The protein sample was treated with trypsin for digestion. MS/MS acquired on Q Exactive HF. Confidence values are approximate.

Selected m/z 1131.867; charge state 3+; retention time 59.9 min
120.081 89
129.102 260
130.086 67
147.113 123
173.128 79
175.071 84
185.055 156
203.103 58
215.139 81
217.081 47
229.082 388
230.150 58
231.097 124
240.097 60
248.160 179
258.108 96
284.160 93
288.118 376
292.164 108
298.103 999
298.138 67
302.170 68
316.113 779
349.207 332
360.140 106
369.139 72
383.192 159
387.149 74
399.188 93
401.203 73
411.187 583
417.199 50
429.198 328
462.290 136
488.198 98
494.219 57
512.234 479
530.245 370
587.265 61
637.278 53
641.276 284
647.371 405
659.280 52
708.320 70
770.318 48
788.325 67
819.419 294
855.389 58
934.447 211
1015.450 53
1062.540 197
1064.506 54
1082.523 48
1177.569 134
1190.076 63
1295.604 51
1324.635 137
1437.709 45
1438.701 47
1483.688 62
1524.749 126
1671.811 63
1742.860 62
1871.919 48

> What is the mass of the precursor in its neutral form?
It comes to 3392.579 Da, via (m/z − 1.00728) × 3.

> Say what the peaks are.
mz,ion
120.08,Imm-F
129.10,y1-H2O+
130.09,y1-NH3+
147.11,y1+
203.10,internal TT
215.14,internal LT
217.08,internal SE
229.08,b2+
230.15,y2-H2O+
231.10,internal TE
240.10,internal EQ-H2O
248.16,y2+
258.11,internal EQ
284.16,internal SLT-H2O
288.12,a3+
292.16,internal YK
298.10,b3-H2O+
302.17,internal SLT
316.11,b3+
349.21,y3+
360.14,internal TEE
369.14,internal EEQ-H2O
387.15,internal EEQ
401.20,y8-H2O++
411.19,b4-H2O+
417.20,internal DSLT
429.20,b4+
462.29,y4+
488.20,internal TEEQ
512.23,b5-H2O+
530.25,b5+
641.28,b6-H2O+
647.37,y6+
659.28,b6+
770.32,b7-H2O+
788.33,b7+
819.42,y8+
934.45,y9+
1015.45,b9+
1062.54,y10+
1177.57,y11+
1190.08,y21++
1324.64,y12+
1437.71,y13+
1438.70,y13+ isotope
1524.75,y14+
1671.81,y15+
1742.86,y16+

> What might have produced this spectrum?
(ac)-ADSLTEEQVSEYKEAFSLFDKDGDGQITTK (confident, 99%)

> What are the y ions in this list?
y1, y2, y3, y4, y6, y8, y9, y10, y11, y12, y13, y14, y15, y16 and y21.

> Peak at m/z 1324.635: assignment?
m/z 1324.635 = y12+; the last 12 residues (FDKDGDGQITTK), charge 1+.

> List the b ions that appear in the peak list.
b2, b3, b4, b5, b6, b7 and b9.